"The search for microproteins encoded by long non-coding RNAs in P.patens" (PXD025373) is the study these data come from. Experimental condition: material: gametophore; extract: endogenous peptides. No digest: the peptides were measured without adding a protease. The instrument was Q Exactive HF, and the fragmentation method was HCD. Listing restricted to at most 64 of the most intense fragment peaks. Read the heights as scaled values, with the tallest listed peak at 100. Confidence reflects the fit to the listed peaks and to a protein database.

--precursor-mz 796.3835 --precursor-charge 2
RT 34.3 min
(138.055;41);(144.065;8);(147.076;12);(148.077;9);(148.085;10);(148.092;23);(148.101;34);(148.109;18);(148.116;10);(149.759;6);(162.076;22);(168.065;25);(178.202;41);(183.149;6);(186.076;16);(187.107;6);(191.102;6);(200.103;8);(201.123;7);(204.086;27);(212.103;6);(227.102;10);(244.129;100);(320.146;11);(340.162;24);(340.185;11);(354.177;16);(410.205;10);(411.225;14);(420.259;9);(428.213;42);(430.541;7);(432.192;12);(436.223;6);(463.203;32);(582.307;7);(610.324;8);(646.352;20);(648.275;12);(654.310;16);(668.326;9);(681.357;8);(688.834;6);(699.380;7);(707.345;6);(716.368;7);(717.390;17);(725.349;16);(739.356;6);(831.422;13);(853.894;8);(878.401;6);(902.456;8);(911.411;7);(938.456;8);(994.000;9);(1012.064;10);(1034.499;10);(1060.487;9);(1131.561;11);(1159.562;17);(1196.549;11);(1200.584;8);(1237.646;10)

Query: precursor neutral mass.
1590.752 Da. Working: subtract the proton mass 1.00728 from the m/z, then multiply by 2.

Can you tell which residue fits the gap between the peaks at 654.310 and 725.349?
Here the gap is 71.039, a match for alanine (A) with its residue mass of 71.037.

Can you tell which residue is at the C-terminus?
Residue: glutamine (Q).

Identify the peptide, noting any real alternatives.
{"AQPLEAAADAPEPSPQ": 0.99}

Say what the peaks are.
147.076 y1
200.103 b2
227.102 y2-NH3
244.129 y2
340.185 PLE internal
410.205 y4-H2O
411.225 PLEA internal
428.213 y4
610.324 b6
654.310 y6
681.357 b7
725.349 y7
911.411 y9
938.456 b10

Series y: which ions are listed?
y1, y2, y4, y6, y7 and y9.

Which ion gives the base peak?
At m/z 244.129: y2, corresponding to the last 2 residues (PQ), charge 1+.

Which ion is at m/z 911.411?
The signal at m/z 911.411 corresponds to y9, namely the last 9 residues (ADAPEPSPQ), charge 1+.